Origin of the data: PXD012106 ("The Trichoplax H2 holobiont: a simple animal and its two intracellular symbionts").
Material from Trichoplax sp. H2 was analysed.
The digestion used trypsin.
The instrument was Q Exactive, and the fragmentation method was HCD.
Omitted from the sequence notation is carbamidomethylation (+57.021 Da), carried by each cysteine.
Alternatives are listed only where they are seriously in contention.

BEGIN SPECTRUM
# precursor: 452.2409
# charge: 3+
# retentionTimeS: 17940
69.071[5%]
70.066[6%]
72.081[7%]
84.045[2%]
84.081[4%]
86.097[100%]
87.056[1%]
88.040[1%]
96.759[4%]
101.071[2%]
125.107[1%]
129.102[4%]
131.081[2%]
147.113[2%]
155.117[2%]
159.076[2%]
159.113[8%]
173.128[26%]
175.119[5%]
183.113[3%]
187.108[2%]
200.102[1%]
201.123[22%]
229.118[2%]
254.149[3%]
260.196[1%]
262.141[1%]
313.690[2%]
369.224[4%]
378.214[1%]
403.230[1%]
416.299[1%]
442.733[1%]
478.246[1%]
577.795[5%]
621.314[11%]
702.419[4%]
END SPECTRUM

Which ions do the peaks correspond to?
[(175.12, "y1"), (369.22, "y3"), (313.69, "y5²⁺"), (378.21, "y6²⁺"), (442.73, "y7²⁺"), (478.25, "y8²⁺"), (577.80, "y10²⁺"), (621.31, "y11²⁺"), (201.12, "b2"), (183.11, "b2-H2O"), (254.15, "b3-H2O"), (173.13, "a2"), (131.08, "int SA-CO"), (159.08, "int SA"), (200.10, "int AQ"), (70.07, "imm P"), (84.05, "imm E-H2O"), (86.10, "imm L/I"), (101.07, "imm Q")]

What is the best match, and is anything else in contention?
1. ISAQAEETRPPR 99%

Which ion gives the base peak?
m/z 86.097 is due to imm L/I, that is, the immonium ion of leucine or isoleucine.